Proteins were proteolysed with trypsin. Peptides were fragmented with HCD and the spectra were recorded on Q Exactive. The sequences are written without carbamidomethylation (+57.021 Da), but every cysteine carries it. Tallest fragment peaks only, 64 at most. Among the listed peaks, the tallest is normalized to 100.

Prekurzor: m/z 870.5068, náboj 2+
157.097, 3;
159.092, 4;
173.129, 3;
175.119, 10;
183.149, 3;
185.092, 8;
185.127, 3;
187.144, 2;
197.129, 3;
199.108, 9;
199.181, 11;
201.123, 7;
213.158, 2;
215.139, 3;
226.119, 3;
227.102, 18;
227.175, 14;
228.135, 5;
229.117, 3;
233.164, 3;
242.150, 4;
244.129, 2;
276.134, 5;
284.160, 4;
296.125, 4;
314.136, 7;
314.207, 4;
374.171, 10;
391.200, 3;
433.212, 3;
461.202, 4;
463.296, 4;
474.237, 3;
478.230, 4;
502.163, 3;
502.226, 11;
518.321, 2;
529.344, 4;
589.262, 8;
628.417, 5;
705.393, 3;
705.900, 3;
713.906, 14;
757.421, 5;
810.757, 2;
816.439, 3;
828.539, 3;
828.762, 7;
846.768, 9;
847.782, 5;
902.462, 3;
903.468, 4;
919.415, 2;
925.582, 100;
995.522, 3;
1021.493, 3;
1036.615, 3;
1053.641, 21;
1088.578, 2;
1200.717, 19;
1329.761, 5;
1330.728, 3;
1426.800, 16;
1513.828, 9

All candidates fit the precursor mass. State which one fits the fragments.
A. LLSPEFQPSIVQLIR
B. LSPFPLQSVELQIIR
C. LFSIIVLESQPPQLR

(A)

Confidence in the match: confident, 99%
Peak identities: 175.119: y1, 529.344: y4, 628.417: y5, 828.539: y7, 925.582: y8, 463.296: y8(2+), 1053.641: y9, 1200.717: y10, 1329.761: y11, 1426.800: y12, 713.906: y12(2+), 1513.828: y13, 757.421: y13(2+), 227.175: b2, 314.207: b3, 1036.615: y9-NH3, 518.321: y9-H2O(2+), 705.393: y12-NH3(2+), 199.181: a2, 157.097: int SP-CO, 173.129: int LS-CO, 185.092: int SP, 199.108: int PE-CO, 201.123: int LS, 213.158: int IV, 226.119: int QP, 227.102: int PE, 228.135: int VQ, 242.150: int QL, 276.134: int FQ, 296.125: int SPE-H2O, 314.136: int SPE, 374.171: int PEF, 461.202: int SPEF, 502.226: int PEFQ, 705.900: y12-NH3(2+) 13C